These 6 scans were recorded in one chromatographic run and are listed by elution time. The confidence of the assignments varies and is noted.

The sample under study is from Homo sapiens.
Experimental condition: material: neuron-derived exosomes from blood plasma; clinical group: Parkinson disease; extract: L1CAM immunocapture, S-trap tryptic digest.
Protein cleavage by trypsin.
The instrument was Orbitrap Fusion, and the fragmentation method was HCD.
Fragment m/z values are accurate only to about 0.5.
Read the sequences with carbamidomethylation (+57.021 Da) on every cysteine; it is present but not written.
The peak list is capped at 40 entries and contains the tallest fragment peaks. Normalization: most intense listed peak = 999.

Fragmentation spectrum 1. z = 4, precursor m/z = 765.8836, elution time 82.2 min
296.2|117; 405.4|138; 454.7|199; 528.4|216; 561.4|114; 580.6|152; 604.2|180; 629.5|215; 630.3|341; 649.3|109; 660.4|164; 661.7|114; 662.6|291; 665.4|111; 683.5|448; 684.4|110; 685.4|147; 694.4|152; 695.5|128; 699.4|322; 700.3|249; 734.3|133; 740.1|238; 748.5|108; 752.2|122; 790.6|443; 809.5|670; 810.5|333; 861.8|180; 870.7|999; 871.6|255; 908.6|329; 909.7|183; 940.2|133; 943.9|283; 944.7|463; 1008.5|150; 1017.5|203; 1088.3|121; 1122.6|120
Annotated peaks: none
Candidate peptides: no confident match
Neutral mass: 3059.505 Da

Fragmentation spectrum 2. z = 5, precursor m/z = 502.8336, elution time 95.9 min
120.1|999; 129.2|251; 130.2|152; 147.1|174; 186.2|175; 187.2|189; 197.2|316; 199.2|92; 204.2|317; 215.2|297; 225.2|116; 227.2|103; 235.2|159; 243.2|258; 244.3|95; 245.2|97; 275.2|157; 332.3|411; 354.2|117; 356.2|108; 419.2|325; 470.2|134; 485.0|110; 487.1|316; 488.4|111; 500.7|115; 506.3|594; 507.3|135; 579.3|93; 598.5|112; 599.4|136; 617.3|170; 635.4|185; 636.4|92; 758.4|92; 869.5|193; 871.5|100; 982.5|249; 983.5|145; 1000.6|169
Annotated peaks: 120.1 is F immonium, 129.2 is y1-18, 147.1 is y1, 186.2 is y2-18, 187.2 is y2-17, 204.2 is y2, 215.2 is a2, 225.2 is b2-18, 243.2 is b2, 275.2 is y3, 332.3 is y4, 354.2 is b3-18, 419.2 is y5, 506.3 is y6, 507.3 is y6 isotope, 617.3 is y7-18, 635.4 is y7, 869.5 is y17^2+ or b7-18, 982.5 is b8-18, 1000.6 is b8
Candidate peptides:
1. EIETYHNLLEGGQEDFESSGAGK, probability 99%
Theoretical neutral mass: 2509.1245 Da | Organism: Homo sapiens | Neutral mass: 2509.132 Da

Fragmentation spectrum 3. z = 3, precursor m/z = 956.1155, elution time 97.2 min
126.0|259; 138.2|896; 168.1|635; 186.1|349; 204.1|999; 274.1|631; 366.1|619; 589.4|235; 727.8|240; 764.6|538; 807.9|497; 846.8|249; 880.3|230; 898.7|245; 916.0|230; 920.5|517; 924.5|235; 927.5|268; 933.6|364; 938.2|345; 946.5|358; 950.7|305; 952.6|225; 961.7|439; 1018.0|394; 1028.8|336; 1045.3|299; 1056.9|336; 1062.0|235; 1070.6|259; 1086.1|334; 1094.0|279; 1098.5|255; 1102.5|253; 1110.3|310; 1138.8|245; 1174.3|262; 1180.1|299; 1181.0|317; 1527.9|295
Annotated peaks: none
Candidate peptides: unknown
Neutral mass: 2865.325 Da

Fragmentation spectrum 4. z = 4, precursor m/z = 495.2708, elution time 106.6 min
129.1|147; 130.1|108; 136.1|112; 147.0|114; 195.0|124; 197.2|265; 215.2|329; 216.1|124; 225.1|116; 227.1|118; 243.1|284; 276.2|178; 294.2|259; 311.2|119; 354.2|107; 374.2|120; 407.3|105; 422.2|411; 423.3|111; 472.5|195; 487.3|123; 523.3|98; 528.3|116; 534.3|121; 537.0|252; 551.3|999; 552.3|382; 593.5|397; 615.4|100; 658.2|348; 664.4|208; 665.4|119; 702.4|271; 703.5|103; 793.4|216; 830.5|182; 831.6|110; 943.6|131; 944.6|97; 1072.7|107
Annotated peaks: none
Candidate peptides: none found
Neutral mass: 1977.054 Da

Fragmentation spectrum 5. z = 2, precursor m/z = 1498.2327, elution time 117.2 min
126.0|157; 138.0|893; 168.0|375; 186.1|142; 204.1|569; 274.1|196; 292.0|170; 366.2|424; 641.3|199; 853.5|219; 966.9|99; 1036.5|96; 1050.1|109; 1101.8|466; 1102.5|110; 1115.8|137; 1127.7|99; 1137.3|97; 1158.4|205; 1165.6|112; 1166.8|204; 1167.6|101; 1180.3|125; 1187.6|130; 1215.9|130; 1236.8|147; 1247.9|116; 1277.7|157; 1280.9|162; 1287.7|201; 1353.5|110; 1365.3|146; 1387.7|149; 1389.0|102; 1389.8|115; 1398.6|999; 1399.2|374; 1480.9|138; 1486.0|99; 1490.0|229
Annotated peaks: 1036.5 is b10-17, 1158.4 is b21^2+, 1166.8 is y10 or b11, 1215.9 is b22^2+, 1398.6 is y25^2+
Candidate peptides:
1. SLPGQNEDLVLTGYQVDKNKDDELTGF, probability 60%
2. something unlisted, probability 40%
Neutral mass: 2994.451 Da

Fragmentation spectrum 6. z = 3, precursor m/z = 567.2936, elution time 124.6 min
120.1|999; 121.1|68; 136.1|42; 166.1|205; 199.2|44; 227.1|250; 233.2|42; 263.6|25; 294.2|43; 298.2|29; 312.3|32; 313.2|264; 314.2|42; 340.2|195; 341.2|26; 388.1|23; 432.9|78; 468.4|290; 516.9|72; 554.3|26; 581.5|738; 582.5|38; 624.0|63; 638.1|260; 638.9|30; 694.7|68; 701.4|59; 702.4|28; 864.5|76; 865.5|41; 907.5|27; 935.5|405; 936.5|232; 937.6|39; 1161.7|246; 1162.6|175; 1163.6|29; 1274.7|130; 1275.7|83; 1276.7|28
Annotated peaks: 136.1 is Y immonium, 298.2 is y5^2+, 313.2 is b3, 468.4 is y9^2+, 638.1 is y12^2+, 694.7 is y13^2+, 935.5 is y9, 936.5 is y9 isotope, 1274.7 is y12, 1275.7 is y12 isotope
Candidate peptides:
1. AKIIDHSGDPAEGVYK, probability 90%
Theoretical neutral mass: 1698.8577 Da | Organism: Homo sapiens | Neutral mass: 1698.859 Da